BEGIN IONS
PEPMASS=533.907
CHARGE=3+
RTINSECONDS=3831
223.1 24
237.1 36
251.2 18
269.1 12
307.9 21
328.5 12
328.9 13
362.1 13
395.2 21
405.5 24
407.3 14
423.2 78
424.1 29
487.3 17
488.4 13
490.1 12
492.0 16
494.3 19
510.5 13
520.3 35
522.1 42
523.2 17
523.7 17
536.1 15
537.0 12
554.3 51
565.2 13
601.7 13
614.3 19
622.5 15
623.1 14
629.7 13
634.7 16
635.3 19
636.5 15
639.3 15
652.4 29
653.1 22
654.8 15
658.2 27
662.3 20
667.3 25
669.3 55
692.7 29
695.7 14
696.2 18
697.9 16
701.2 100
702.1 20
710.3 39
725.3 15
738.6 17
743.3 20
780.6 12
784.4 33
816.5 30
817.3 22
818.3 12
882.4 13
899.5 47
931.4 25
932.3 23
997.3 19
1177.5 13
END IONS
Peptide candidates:
* DGLHVFDDFRESY (99%)
Modified residues: none
Chemical formula: C72H98N18O24
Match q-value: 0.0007
Residues whose order the peaks leave open: G2-H4
Identified fragments: [(269.1, "y2 +SY"), (554.3, "y4 +RE"), (701.2, "y5 +F"), (816.5, "y6 +D"), (931.4, "y7 +D"), (1177.5, "y9 +VF"), (743.3, "y12++ +GLH"), (423.2, "b4"), (522.1, "b5 +V"), (669.3, "b6 +F"), (784.4, "b7 +D"), (899.5, "b8 +D"), (523.7, "b9++ +F"), (601.7, "b10++ +R"), (710.3, "b12++ +ES"), (424.1, "b4 iso1"), (523.2, "b5 iso1"), (702.1, "y5 iso1")]

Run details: In terms of species, the sample is from Arabidopsis thaliana. Recorded for this sample: genotype: DCS6 overexpression (YFP tag); treatment: immunoprecipitation bait DCS6 (YFP tag). Digestion was done with trypsin. Mass spectrometer: Orbitrap Fusion. Fragmentation method: HCD. MS2 resolution: low (0.5 m/z tolerance).